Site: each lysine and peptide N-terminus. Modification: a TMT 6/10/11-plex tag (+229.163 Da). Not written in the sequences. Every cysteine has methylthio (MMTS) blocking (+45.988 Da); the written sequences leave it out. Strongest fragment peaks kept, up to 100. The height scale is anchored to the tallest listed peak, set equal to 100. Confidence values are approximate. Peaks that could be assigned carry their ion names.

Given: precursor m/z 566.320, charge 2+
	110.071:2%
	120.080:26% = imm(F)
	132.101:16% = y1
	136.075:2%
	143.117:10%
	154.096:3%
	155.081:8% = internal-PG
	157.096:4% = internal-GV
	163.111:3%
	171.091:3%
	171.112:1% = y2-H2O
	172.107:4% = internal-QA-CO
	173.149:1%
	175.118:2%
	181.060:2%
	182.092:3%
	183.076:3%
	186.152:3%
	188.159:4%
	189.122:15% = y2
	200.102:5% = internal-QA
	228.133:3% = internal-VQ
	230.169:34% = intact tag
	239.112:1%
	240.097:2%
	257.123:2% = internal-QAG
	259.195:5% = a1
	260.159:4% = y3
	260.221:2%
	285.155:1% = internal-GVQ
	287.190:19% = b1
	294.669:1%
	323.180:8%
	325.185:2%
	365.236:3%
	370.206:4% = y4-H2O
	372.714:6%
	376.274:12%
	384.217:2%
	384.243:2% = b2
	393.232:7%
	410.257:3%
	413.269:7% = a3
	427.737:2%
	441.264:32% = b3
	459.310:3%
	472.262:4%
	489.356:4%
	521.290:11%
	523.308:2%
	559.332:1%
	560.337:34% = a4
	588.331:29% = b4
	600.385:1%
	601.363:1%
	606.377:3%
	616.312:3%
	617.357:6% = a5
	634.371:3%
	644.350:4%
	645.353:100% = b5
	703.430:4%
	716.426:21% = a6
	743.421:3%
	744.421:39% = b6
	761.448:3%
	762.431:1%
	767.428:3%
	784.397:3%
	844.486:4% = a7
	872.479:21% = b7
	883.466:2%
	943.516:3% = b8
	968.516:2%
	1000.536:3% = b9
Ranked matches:
- GPGFGVQAGL 0.99
Modified residues: only the fixed ones
Elemental formula: C49[13C]4H83N12[15N]O14
Calculated mass: 1130.6287 Da
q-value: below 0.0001
Observed mass: 1130.625 Da
Order taken from the database: none

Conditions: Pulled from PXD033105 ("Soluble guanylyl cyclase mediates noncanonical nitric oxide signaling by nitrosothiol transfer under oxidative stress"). Organisms in this study: Mus musculus and Rattus norvegicus. Cleaved with trypsin. The data come from Q Exactive HF.